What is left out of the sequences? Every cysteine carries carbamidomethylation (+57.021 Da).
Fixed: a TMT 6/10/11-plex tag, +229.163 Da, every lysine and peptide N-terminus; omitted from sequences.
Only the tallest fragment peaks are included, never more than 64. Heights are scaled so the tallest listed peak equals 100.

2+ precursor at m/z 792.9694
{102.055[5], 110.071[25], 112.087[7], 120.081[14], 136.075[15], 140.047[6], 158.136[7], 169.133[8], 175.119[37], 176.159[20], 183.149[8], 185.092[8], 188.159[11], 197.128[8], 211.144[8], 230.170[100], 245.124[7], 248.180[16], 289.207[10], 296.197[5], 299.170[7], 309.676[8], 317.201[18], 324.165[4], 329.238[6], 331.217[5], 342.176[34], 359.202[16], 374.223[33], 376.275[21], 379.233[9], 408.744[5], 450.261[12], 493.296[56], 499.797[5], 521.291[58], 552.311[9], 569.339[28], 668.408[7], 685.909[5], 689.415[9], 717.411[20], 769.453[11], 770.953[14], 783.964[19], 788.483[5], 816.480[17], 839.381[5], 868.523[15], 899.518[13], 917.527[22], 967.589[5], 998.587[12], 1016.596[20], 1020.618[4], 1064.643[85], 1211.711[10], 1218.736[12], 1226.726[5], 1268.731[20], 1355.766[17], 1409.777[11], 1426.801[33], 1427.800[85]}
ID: SGFPVVTVPLPSR
Chance of being right: 0.99
Close rivals: none
Molecular formula: C71[13C]4H122N17[15N]O19 | Calculated monoisotopic mass: 1583.9238 Da | Precursor mass error: +0.3 ppm | Matched intensity: 67% | Precursor neutral mass: 1583.924 Da | Order not shown by the fragments: P9-L10, P11-S12
Assigned peaks: 112.09: immonium R-NH3, 120.08: immonium F, 169.13: PV-CO internal, 175.12: y1, 183.15: PL-CO internal, 185.09: PS internal, 197.13: PV internal, 211.14: PL internal, 230.17: whole tag, 245.12: y2-NH3, 289.21: a1, 296.20: PVV internal, 317.20: b1, 342.18: y3-NH3, 359.20: y3, 374.22: b2, 493.30: a3, 521.29: b3, 552.31: y5-NH3, 569.34: y5, 668.41: y6, 689.42: a5, 717.41: b5, 769.45: y7, 783.96: precursor-H2O++, 788.48: a6, 816.48: b6, 868.52: y8, 899.52: b7-H2O, 917.53: b7, 967.59: y9, 998.59: b8-H2O, 1016.60: b8, 1064.64: y10, 1211.71: y11, 1226.73: b10, 1268.73: y12

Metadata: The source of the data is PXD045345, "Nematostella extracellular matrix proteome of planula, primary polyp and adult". The sample comes from Nematostella vectensis. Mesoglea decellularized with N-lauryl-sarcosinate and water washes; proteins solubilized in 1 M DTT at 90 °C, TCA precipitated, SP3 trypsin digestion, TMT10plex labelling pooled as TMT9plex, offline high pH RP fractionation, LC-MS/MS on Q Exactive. Conditions of this sample: material: decellularized mesoglea (extracellular matrix). The digestion used trypsin. Instrument used: Q Exactive.